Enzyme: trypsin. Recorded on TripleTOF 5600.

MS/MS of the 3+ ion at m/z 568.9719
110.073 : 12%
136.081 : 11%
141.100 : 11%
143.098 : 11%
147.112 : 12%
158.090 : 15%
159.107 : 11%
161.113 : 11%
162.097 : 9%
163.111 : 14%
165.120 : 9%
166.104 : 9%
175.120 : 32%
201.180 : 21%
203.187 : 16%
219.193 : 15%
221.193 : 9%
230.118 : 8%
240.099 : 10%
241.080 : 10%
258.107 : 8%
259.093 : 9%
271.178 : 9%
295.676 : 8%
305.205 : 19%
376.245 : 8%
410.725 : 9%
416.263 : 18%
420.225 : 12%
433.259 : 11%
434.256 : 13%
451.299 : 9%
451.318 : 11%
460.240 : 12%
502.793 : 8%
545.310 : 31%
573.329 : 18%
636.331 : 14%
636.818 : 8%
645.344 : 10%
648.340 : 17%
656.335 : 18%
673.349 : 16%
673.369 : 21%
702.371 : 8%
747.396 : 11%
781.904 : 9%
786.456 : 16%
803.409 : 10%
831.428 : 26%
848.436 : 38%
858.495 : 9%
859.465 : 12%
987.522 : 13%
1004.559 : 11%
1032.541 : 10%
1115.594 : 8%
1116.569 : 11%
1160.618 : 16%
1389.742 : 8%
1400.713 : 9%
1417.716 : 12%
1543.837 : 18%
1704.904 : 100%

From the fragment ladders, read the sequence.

The precursor at m/z 568.9719 with charge 3+ has a neutral mass of 1703.894 Da.

From a start of water plus a proton (19.018), the y ions read from the C-terminal end:
y1 175.120: +156.102 = R
y3 416.263: +241.143 = a mass that would fit L/I + Q
y4 545.310: +129.047 = E
y5 673.369: +128.059 = Q
y6 786.456: +113.087 = L/I
From the last y ion to the intact peptide (MH+): 918.45 = a gap of unknown composition

b series from the N-terminal end, starting value H+ (1.007):
b1 434.256: +433.249 = E with the terminal +304.21
b? 848.436: +414.180 = a gap of unknown composition
b? 1160.618: +312.182 = a gap of unknown composition
b? 1417.716: +257.098 = a mass that would fit A + W, or C(+57.02) + P, or E + Q
From the final b ion to the full peptide (MH+, water subtracted): 269.17 = a mass that would fit L/I + R

b 848.436 plus y 786.456 differs from the neutral mass plus two protons by 71.02 = A
b 1417.716 plus y 416.263 differs from the neutral mass plus two protons by 128.07 = Q
b 1417.716 plus y 175.120 differs from the neutral mass plus two protons by 113.07 = L/I

What the steps support is [+304.2054]-E[414.180]ALQEQLR; they leave the rest open. Read L as L or I.

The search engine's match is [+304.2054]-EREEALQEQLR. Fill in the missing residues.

414.180 = REE (calculated 414.186)
Calculated mass 1703.911 Da; observed 1703.894 Da.

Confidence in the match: secure
Peaks accounted for:
175.120 y1
416.263 y3
545.310 y4
673.369 y5
786.456 y6
636.331 y10^2+
434.256 b1
295.676 b2^2+
848.436 b4
460.240 b5^2+
1160.618 b7
645.344 b8^2+
1417.716 b9
158.090 y1-17
271.178 y2-17
656.335 y5-17
573.329 b2-17
702.371 b3-17
831.428 b4-17
636.818 b8-17^2+
1400.713 b9-17